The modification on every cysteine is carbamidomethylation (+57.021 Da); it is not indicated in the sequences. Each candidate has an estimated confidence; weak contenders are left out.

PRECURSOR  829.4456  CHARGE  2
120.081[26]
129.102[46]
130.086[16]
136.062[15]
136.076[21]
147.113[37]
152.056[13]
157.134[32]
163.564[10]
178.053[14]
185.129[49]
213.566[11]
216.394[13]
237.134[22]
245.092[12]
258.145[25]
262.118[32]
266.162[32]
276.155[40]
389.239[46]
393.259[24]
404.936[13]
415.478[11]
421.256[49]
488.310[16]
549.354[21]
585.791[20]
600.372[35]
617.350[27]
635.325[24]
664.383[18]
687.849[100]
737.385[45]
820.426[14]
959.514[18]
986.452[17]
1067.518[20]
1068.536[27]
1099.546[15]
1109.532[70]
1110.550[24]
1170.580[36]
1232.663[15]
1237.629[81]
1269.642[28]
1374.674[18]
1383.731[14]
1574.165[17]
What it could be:
- AIVHKDVYDEVLEK (99%)
Modified residues: none
Calculated mass: 1656.8723 Da
Precursor mass error: +2.6 ppm
Explained intensity: 72%
Bond coverage: 10 of 13
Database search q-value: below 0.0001
Protein's organism: Staphylococcus aureus
Ions assigned: y1 = 147.113; y2 = 276.155; y3 = 389.239; y4 = 488.310; y5 = 617.350; y9 = 1109.532; y10 = 1237.629; y11 = 1374.674; y11^2+ = 687.849; y12^2+ = 737.385; b2 = 185.129; b4 = 421.256; b5 = 549.354; b6 = 664.383; b10 = 1170.580; b10^2+ = 585.791; b11 = 1269.642; b11^2+ = 635.325; y1-18 = 129.102; y1-17 = 130.086; y2-18 = 258.145; a2 = 157.134; a4 = 393.259; prec-18^2+ = 820.426; internal-VH = 237.134; internal-HK = 266.162; imm Y = 136.076

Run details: The sample was obtained from Staphylococcus aureus. The enzyme used for digestion was trypsin.